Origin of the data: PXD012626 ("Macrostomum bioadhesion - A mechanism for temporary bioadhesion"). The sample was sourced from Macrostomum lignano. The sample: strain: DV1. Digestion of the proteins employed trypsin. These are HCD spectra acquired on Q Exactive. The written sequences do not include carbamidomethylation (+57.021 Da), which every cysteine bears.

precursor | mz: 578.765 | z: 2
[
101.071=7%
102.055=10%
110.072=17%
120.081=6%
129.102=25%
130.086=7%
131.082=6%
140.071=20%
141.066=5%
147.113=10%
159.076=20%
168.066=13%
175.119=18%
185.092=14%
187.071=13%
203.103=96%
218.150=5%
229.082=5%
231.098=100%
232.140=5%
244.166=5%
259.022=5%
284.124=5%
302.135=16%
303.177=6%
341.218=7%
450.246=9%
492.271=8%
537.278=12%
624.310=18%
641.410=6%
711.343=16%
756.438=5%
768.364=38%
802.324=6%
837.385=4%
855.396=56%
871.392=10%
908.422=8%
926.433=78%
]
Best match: TEASGSSSFAGR (confident, 99%)
Modifications: none
Monoisotopic mass: 1155.5156 Da
Explained intensity: 74%
Observed mass: 1155.515 Da
Peak identities:
102.055,E immonium
120.081,F immonium
131.082,internal AS-CO
141.066,internal AS-H2O
159.076,internal AS
175.119,y_1
203.103,a_2
231.098,b_2
232.140,y_2
284.124,b_3-H2O
302.135,b_3
303.177,y_3
450.246,y_4
537.278,y_5
624.310,y_6
711.343,y_7
768.364,y_8
837.385,y_9-H2O
855.396,y_9
908.422,y_10-H2O
926.433,y_10